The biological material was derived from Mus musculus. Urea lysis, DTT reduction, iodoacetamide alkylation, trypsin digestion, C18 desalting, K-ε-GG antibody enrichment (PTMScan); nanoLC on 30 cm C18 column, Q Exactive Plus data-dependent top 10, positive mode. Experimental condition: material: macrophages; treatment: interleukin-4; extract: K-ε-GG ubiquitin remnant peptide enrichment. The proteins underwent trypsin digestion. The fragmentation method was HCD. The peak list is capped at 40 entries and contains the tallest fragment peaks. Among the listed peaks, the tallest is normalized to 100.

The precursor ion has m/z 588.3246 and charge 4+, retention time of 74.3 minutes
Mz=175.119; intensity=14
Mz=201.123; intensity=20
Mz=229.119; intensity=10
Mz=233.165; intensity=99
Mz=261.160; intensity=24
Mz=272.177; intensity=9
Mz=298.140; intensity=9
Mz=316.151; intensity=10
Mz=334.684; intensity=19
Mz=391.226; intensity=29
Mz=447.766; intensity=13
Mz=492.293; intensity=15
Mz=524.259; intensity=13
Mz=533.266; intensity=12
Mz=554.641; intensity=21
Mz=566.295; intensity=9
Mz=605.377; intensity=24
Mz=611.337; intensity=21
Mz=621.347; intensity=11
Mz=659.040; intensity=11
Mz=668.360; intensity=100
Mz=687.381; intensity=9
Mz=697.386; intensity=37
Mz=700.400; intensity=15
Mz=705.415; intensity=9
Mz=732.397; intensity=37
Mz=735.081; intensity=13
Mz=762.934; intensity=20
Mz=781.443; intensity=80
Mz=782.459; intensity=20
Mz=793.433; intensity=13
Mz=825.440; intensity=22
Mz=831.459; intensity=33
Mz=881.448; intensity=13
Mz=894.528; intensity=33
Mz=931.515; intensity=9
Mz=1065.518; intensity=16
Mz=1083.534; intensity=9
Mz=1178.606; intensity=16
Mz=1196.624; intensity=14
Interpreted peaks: 175.119 y1; 611.337 y5; 668.360 y6; 334.684 y6²⁺; 781.443 y7; 391.226 y7²⁺; 894.528 y8; 447.766 y8²⁺; 705.415 y13²⁺; 762.934 y14²⁺; 831.459 y15²⁺; 554.641 y15³⁺; 931.515 y17²⁺; 621.347 y17³⁺; 659.040 y18³⁺; 697.386 y19³⁺; 735.081 y20³⁺; 261.160 b2; 233.165 a2; 201.123 internal LS; 229.119 internal LD; 298.140 internal DLS-H2O; 316.151 internal DLS
Peptide call: FLDLSLHDTVTTLILGGHNKR (confidence 99%)
Mass error: -4.8 ppm
Explained intensity: 71%
Backbone bonds with an ion: 12 of 20
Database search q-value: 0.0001
Protein: Vacuolar protein sorting-associated protein 16 homolog (Vps16, Q920Q4)
Organism: Mus musculus